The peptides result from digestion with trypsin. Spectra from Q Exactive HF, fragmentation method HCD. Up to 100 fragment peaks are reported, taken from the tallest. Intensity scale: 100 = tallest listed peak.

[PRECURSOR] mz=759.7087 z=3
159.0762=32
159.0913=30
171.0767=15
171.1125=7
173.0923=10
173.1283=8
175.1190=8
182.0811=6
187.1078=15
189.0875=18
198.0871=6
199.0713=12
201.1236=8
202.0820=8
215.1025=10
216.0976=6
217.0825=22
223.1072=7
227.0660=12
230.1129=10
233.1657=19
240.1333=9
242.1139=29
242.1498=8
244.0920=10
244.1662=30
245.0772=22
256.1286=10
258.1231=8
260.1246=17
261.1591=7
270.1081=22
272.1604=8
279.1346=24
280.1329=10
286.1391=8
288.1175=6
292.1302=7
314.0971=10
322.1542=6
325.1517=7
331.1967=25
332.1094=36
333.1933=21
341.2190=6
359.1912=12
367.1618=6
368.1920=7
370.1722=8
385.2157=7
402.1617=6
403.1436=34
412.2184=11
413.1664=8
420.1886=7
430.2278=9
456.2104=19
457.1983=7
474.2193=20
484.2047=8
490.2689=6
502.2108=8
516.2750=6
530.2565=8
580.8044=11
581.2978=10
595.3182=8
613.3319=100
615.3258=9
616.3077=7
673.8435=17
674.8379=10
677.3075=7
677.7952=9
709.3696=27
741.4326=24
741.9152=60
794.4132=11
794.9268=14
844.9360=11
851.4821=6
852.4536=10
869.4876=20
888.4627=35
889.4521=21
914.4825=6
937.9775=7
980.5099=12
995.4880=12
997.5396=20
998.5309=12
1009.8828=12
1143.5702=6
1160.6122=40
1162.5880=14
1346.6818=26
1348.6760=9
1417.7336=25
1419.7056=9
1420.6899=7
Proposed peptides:
- ASQ(+0.98)DVSTAVAWYQQKPGQSPK - 99%
Intensity explained: 64%; Precursor neutral mass: 2276.104 Da; Residues the ladder does not order: A1-S2, A8-V9, G17-Q18, P20-K21
Peak annotations:
| m/z | ion |
|---|---|
| 159.0762 | b2 |
| 159.0913 | immonium W |
| 171.0767 | int ST-H2O |
| 171.1125 | int AV |
| 173.0923 | int TA |
| 187.1078 | int VS |
| 189.0875 | int ST |
| 198.0871 | int QS-H2O |
| 199.0713 | int SQ(+0.98)-H2O |
| 215.1025 | int DV |
| 216.0976 | int QS |
| 217.0825 | int SQ(+0.98) |
| 242.1498 | int AVA |
| 244.1662 | y2 |
| 245.0772 | int Q(+0.98)D |
| 258.1231 | int AW |
| 260.1246 | a3 |
| 270.1081 | b3-H2O |
| 272.1604 | int TAV |
| 288.1175 | b3 |
| 292.1302 | int YQ |
| 314.0971 | int SQ(+0.98)D-H2O |
| 331.1967 | y3 |
| 332.1094 | int SQ(+0.98)D |
| 359.1912 | int VSTA |
| 370.1722 | int PGQS |
| 385.2157 | int QQK |
| 403.1436 | b4 |
| 420.1886 | int YQQ |
| 474.2193 | a5 |
| 484.2047 | b5-H2O |
| 490.2689 | y9-H2O++ |
| 502.2108 | b5 |
| 516.2750 | y5 |
| 580.8044 | y10++ |
| 595.3182 | y6-H2O |
| 613.3319 | y6 |
| 673.8435 | y11++ |
| 709.3696 | y12++ |
| 741.4326 | y7 |
| 794.4132 | y14++ |
| 844.9360 | y15++ |
| 851.4821 | y8-H2O |
| 852.4536 | y8-NH3 |
| 869.4876 | y8 |
| 888.4627 | y16++ |
| 937.9775 | y17++ |
| 980.5099 | y9-NH3 |
| 995.4880 | y18++ |
| 997.5396 | y9 |
| 1143.5702 | y10-NH3 |
| 1160.6122 | y10 |
| 1346.6818 | y11 |
| 1417.7336 | y12 |